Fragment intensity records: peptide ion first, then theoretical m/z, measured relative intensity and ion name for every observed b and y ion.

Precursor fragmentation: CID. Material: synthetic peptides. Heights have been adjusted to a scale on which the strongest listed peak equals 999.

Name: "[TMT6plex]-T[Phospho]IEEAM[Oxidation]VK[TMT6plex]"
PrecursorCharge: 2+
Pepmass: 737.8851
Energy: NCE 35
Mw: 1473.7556
mass_to_charge: [376.276,411.184,411.733,475.344,476.255,524.268,622.380,653.311,693.417,782.353,822.459,853.391,951.502,1000.426,1064.586,1099.494]
I: [649,500,10,290,20,70,240,589,639,470,549,300,649,559,999,250]
annotation: ["y1","b1","y5^2","y2","y6^2","b2","y3","b3","y4","b4","y5","b5","y6","b6","y7","b7"]

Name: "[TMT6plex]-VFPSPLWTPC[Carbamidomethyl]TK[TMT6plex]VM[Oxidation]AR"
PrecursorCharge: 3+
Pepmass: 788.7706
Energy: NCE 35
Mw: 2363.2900
mass_to_charge: [329.239,476.307,573.360,604.328,660.392,852.960,870.529,937.026,945.002,986.560,1018.537,1056.608,1095.596,1157.656,1207.649]
I: [500,666,333,333,333,166,833,166,999,666,999,166,166,333,500]
annotation: ["b1","b2","b3","y8^2","b4","y12^2","b6","b12^2","y14^2","b13^2","y15^2","b7","b15^2","b8","y8"]

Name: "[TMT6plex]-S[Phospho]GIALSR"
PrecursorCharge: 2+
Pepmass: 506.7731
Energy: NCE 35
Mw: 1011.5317
mass_to_charge: [175.119,262.151,375.235,397.169,446.272,454.190,559.356,567.274,616.378,638.311,751.395,838.427]
I: [290,280,330,539,879,40,120,639,999,420,430,30]
annotation: ["y1","y2","y3","b1","y4","b2","y5","b3","y6","b4","b5","b6"]

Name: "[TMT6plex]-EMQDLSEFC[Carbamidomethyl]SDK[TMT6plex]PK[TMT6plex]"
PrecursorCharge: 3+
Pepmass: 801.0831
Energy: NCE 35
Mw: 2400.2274
mass_to_charge: [359.213,376.276,415.797,473.328,490.253,516.826,596.842,618.312,670.376,733.339,734.897,778.413,830.586,834.955,846.423,892.469,933.455,945.613,956.498,964.960,1013.487,1022.018,1032.645,1062.497,1192.676,1209.566,1339.744,1369.597,1456.629,1555.819,1571.656]
I: [141,423,999,474,64,77,128,102,359,704,90,128,192,807,128,115,102,51,128,512,51,346,77,243,64,90,38,51,13,38,602]
annotation: ["b1","y1","y3^2","y2","b2","y5^2","y6^2","b3","y7^2","b4","y8^2","y9^2","y3","y10^2","b5","y11^2","b6","y4","y12^2","b12^2","b13^2","y13^2","y5","b7","y6","b8","y7","b9","b10","y9","b11"]

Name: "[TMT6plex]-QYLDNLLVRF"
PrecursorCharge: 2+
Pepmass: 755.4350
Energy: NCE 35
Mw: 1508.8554
mass_to_charge: [322.187,358.229,421.256,521.292,534.340,634.376,647.424,672.896,749.403,761.467,863.446,876.494,976.530,989.578,1089.614,1152.641,1188.683]
I: [40,270,30,220,60,190,50,400,450,999,260,130,280,140,220,320,110]
annotation: ["y2","b1","y3","b2","y4","b3","y5","b9^2","b4","y6","b5","y7","b6","y8","b7","y9","b8"]

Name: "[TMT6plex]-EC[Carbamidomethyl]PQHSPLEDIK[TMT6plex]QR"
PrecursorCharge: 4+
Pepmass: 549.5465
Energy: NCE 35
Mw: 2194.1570
mass_to_charge: [359.213,387.263,409.913,441.210,444.777,484.727,509.298,519.243,527.297,533.253,565.840,612.991,614.367,616.296,631.670,654.316,657.883,674.356,711.830,726.412,744.355,773.519,881.414,968.446]
I: [30,360,20,180,80,280,20,170,10,20,30,30,999,20,20,20,500,70,160,240,210,10,10,20]
annotation: ["b1","y4^2","y8^3","b5^2","y5^2","b6^2","y6^2","b2","y11^3","b7^2","y7^2","y13^3","y8^2","b3","b12^3","b9^2","y9^2","b13^3","b10^2","y10^2","b4","y4","b5","b6"]

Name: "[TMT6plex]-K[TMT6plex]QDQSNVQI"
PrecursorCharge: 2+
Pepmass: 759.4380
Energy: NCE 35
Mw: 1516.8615
mass_to_charge: [479.790,523.306,580.327,587.428,629.861,688.362,693.891,715.487,830.514,958.572,1045.604,1159.647,1258.716]
I: [30,30,360,20,470,40,999,20,220,20,10,30,70]
annotation: ["b4^2","b5^2","b6^2","b1","b7^2","y6","b8^2","b2","b3","b4","b5","b6","b7"]

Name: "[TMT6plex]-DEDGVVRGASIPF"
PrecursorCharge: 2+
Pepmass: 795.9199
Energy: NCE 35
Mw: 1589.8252
mass_to_charge: [263.139,345.197,376.223,474.240,500.767,529.277,564.796,589.267,591.314,608.312,646.288,664.854,713.380,745.357,747.415,844.425,846.483,945.552,1000.526,1002.573,1117.600,1128.585,1215.617,1246.643,1328.701]
I: [140,120,20,100,100,20,40,949,20,539,40,739,220,130,80,100,50,20,40,999,120,30,60,120,250]
annotation: ["y2","b1","y3","b2","b7^2","b8^2","b9^2","b3","y6","b10^2","b4","b11^2","b12^2","b5","y7","b6","y8","y9","b7","y10","y11","b9","b10","y12","b11"]

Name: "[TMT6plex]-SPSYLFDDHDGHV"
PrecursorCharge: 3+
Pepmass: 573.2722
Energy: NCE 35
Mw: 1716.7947
mass_to_charge: [255.145,282.630,312.167,317.202,340.143,397.657,414.255,427.194,471.191,501.287,527.733,609.265,646.311,664.350,679.279,701.307,703.825,732.336,777.434,794.306,800.865,924.503,941.375,1039.530,1054.459,1154.557]
I: [20,60,80,40,140,80,100,120,519,360,180,40,180,999,200,60,639,460,839,500,660,60,420,80,20,80]
annotation: ["y2","y5^2","y3","b1","y6^2","y7^2","b2","y4","y8^2","b3","y9^2","y10^2","b9^2","b4","y6","y12^2","b10^2","b11^2","b5","y7","b12^2","b6","y8","b7","y9","b8"]

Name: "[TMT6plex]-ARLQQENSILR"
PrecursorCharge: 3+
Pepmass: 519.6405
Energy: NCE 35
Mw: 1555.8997
mass_to_charge: [175.119,229.158,285.700,288.203,301.207,349.729,401.287,413.758,457.308,478.280,488.319,494.265,535.301,570.393,578.817,602.362,628.857,635.359,691.901,698.451,731.405,859.463,987.522,1100.606,1156.627,1269.711]
I: [200,60,20,70,20,50,60,80,20,210,130,20,160,150,999,300,10,809,529,10,160,80,10,20,40,20]
annotation: ["y1","b2^2","b3^2","y2","b1","b4^2","y3","b5^2","b2","b6^2","y4","y8^2","b7^2","b3","b8^2","y5","y10^2","b9^2","b10^2","b4","y6","y7","y8","y9","b8","b9"]

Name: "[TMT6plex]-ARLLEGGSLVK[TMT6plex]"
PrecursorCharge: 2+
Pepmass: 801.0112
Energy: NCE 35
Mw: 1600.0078
mass_to_charge: [301.207,376.276,457.308,475.344,507.301,516.319,563.843,570.393,572.861,588.428,613.377,650.911,675.460,683.477,732.482,789.503,812.519,869.541,918.546,926.562,1013.594,1031.630,1126.678,1144.714,1225.747,1300.815]
I: [170,999,170,280,50,10,100,80,10,130,180,100,70,200,110,949,959,70,180,60,100,180,220,330,839,80]
annotation: ["b1","y1","b2","y2","b8^2","y8^2","b9^2","b3","y9^2","y3","b10^2","y10^2","y4","b4","y5","y6","b5","b6","y7","b7","b8","y8","b9","y9","b10","y10"]

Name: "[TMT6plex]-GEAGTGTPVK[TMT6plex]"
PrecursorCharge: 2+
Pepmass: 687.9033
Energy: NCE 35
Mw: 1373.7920
mass_to_charge: [287.192,365.737,376.276,416.234,444.771,475.344,487.271,544.293,544.811,572.397,645.341,673.445,702.362,730.466,803.410,831.514,888.535,900.462,959.572,999.531,1088.615]
I: [70,10,539,460,20,50,230,150,50,999,300,160,150,250,559,100,260,20,280,370,80]
annotation: ["b1","y5^2","y1","b2","y7^2","y2","b3","b4","y9^2","y3","b5","y4","b6","y5","b7","y6","y7","b8","y8","b9","y9"]

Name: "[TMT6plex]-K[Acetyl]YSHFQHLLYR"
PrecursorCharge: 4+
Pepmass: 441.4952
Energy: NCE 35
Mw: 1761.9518
mass_to_charge: [175.119,282.679,325.689,338.182,351.208,371.870,394.219,400.276,415.238,451.266,467.753,475.933,488.772,531.782,557.301,563.339,564.350,600.312,600.817,650.371,656.854,701.409,787.430,934.498,1062.557]
I: [40,80,30,240,50,30,70,270,10,519,60,50,50,320,50,40,200,999,190,30,70,20,10,10,20]
annotation: ["y1","y4^2","b3^2","y2","y5^2","y8^3","b4^2","b1","y6^2","y3","b5^2","b9^3","y7^2","b6^2","y8^2","b2","y4","b7^2","y9^2","b3","b8^2","y5","b4","b5","b6"]